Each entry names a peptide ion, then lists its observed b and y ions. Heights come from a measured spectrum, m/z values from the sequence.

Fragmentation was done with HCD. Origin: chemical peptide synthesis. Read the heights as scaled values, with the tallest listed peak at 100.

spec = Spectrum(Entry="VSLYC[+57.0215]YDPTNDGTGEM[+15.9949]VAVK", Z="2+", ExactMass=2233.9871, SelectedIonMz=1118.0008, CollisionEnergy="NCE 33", data=[(147.113, 31, "y1+"), (187.108, 9, "b2+"), (246.181, 9, "y2+"), (300.192, 25, "b3+"), (317.218, 31, "y3+"), (463.255, 14, "b4+"), (563.322, 14, "y5+"), (749.386, 14, "y7+"), (907.455, 44, "y9+"), (1022.482, 46, "y10+"), (1136.525, 15, "y11+"), (1334.626, 100, "y13+"), (1449.653, 22, "y14+"), (1612.716, 16, "y15+")])

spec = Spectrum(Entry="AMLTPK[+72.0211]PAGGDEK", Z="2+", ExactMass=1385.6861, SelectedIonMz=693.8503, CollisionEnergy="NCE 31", data=[(147.113, 20, "y1+"), (203.085, 79, "b2+"), (276.155, 18, "y2+"), (316.169, 26, "b3+"), (337.161, 4, "y7++"), (391.182, 1, "y3+"), (417.217, 23, "b4+"), (485.746, 45, "y9++"), (505.225, 5, "y5+"), (536.269, 6, "y10++"), (556.276, 3, "b11++"), (673.315, 90, "y7+"), (873.431, 26, "y8+"), (970.484, 100, "y9+"), (1071.532, 9, "y10+"), (1184.616, 1, "y11+")])

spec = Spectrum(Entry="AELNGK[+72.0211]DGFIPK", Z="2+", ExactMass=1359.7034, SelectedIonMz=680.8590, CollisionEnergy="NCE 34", data=[(147.113, 47, "y1+"), (201.087, 59, "b2+"), (244.166, 100, "y2+"), (314.171, 8, "b3+"), (357.250, 10, "y3+"), (485.235, 4, "b5+"), (561.340, 12, "y5+"), (676.366, 19, "y6+"), (876.483, 5, "y7+"), (933.504, 28, "y8+"), (1047.547, 32, "y9+"), (1160.631, 12, "y10+")])

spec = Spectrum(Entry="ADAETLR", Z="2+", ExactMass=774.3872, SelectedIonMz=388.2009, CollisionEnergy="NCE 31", data=[(175.119, 33, "y1+"), (187.071, 42, "b2+"), (258.108, 8, "b3+"), (259.650, 1, "y4++"), (288.203, 6, "y2+"), (295.169, 1, "y5++"), (387.151, 1, "b4+"), (389.251, 100, "y3+"), (488.199, 1, "b5+"), (518.293, 32, "y4+"), (589.330, 69, "y5+"), (601.283, 1, "b6+"), (704.357, 28, "y6+")])

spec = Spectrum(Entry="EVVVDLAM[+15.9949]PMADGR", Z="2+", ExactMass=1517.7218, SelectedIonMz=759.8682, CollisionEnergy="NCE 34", data=[(175.119, 29, "y1+"), (229.118, 100, "b2+"), (232.140, 52, "y2+"), (328.187, 38, "b3+"), (347.167, 8, "y3+"), (418.204, 5, "y4+"), (427.255, 3, "b4+"), (542.282, 5, "b5+"), (549.245, 2, "y5+"), (646.298, 86, "y6+"), (793.333, 28, "y7+"), (864.370, 35, "y8+"), (977.454, 15, "y9+"), (1092.481, 39, "y10+"), (1191.550, 24, "y11+"), (1290.618, 7, "y12+")])

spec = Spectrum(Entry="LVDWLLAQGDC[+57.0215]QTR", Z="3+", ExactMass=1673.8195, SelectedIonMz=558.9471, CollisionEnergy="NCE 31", data=[(175.119, 100, "y1+"), (213.160, 16, "b2+"), (368.656, 5, "y6++"), (404.225, 28, "y3+"), (432.685, 4, "y7++"), (514.266, 35, "b4+"), (524.746, 7, "y9++"), (564.256, 34, "y4+"), (627.350, 31, "b5+"), (674.327, 1, "y11++"), (679.283, 16, "y5+"), (736.304, 85, "y6+"), (740.434, 10, "b6+"), (781.375, 8, "y13++"), (864.363, 34, "y7+"), (935.400, 28, "y8+"), (1048.484, 5, "y9+"), (1271.609, 23, "b11+")])

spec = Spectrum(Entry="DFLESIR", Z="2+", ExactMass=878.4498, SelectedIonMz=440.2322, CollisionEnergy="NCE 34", data=[(175.119, 26, "y1+"), (263.103, 17, "b2+"), (288.203, 1, "y2+"), (309.184, 3, "y5++"), (375.235, 54, "y3+"), (376.187, 1, "b3+"), (504.278, 84, "y4+"), (617.362, 100, "y5+"), (764.430, 2, "y6+")])

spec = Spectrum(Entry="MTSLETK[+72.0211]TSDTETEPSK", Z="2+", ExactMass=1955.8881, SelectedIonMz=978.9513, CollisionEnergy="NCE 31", data=[(147.113, 33, "y1+"), (233.095, 11, "b2+"), (234.145, 100, "y2+"), (320.127, 4, "b3+"), (331.198, 74, "y3+"), (433.212, 14, "b4+"), (561.288, 16, "y5+"), (562.254, 4, "b5+"), (634.290, 1, "b11++"), (663.302, 2, "b6+"), (690.330, 16, "y6+"), (698.328, 4, "y12++"), (791.378, 7, "y7+"), (906.405, 5, "y8+"), (993.437, 20, "y9+"), (1094.485, 38, "y10+"), (1294.601, 14, "y11+"), (1395.649, 30, "y12+"), (1524.691, 4, "y13+")])

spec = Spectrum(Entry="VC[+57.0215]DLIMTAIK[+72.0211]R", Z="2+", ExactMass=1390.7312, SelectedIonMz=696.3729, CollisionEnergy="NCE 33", data=[(175.119, 17, "y1+"), (375.235, 7, "y2+"), (488.319, 7, "y3+"), (559.356, 15, "y4+"), (660.404, 28, "y5+"), (791.444, 100, "y6+"), (904.528, 55, "y7+"), (1017.612, 20, "y8+"), (1132.639, 54, "y9+")])

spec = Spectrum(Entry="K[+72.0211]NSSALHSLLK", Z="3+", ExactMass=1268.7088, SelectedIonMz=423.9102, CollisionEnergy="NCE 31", data=[(147.113, 100, "y1+"), (187.144, 5, "y3++"), (260.197, 14, "y2+"), (299.190, 34, "y5++"), (315.166, 34, "b2+"), (355.732, 6, "y6++"), (373.281, 5, "y3+"), (402.198, 8, "b3+"), (405.709, 18, "b7++"), (434.766, 14, "y8++"), (449.225, 24, "b8++"), (460.313, 32, "y4+"), (478.282, 17, "y9++"), (535.304, 25, "y10++"), (560.267, 12, "b5+"), (562.309, 5, "b10++"), (597.372, 41, "y5+"), (673.352, 10, "b6+"), (710.456, 11, "y6+"), (781.493, 10, "y7+"), (868.525, 7, "y8+"), (897.442, 2, "b8+"), (955.557, 2, "y9+"), (1010.527, 6, "b9+")])

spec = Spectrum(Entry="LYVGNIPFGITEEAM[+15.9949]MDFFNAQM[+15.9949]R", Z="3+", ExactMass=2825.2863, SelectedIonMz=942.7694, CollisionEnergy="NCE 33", data=[(175.119, 86, "y1+"), (277.155, 100, "b2+"), (322.154, 20, "y2+"), (376.223, 24, "b3+"), (450.213, 19, "y3+"), (521.250, 41, "y4+"), (547.287, 49, "b5+"), (635.293, 81, "y5+"), (660.372, 81, "b6+"), (782.361, 54, "y6+"), (904.493, 17, "b8+"), (929.430, 54, "y7+"), (961.514, 22, "b9+"), (1044.457, 74, "y8+"), (1074.598, 21, "b10+"), (1083.968, 16, "y18++"), (1175.497, 74, "y9+"), (1393.570, 23, "y11+"), (1522.612, 20, "y12+")])

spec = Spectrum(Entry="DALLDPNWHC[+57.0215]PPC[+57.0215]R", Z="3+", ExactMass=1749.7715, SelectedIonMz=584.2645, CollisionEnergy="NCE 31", data=[(175.119, 47, "y1+"), (187.071, 55, "b2+"), (300.155, 37, "b3+"), (335.150, 2, "y2+"), (345.147, 5, "y5++"), (413.239, 2, "b4+"), (413.676, 3, "y6++"), (506.716, 5, "y7++"), (529.255, 53, "y4+"), (563.737, 16, "y8++"), (612.263, 100, "y9++"), (625.319, 7, "b6+"), (669.777, 31, "y10++"), (689.286, 35, "y5+"), (726.319, 22, "y11++"), (782.861, 3, "y12++"), (818.380, 1, "y13++"), (826.345, 23, "y6+"), (1012.424, 10, "y7+"), (1223.520, 4, "y9+"), (1451.631, 2, "y11+"), (1576.667, 3, "b13+")])